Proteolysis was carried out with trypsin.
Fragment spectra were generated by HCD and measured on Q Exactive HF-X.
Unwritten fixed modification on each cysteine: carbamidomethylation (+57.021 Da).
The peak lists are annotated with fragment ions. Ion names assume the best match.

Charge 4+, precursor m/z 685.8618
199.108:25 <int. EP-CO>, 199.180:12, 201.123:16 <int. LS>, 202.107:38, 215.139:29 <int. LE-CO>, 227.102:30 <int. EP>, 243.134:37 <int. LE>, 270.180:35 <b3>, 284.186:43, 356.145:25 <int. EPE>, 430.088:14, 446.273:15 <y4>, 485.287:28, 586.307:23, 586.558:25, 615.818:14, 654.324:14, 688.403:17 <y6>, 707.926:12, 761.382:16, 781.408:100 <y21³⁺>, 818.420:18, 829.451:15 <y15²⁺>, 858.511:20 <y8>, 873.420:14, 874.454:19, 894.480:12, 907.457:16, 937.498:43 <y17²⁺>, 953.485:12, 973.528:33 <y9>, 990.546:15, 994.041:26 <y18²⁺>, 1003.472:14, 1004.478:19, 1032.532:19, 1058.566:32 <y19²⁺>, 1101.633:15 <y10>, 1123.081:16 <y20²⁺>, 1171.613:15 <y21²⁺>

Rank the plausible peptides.
#1 GVLEPEELSEEDKALKDGLELAVTR (very strong)

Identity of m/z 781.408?
Peak m/z 781.408 -> y21³⁺: the last 21 residues (PEELSEEDKALKDGLELAVTR), charge 3+.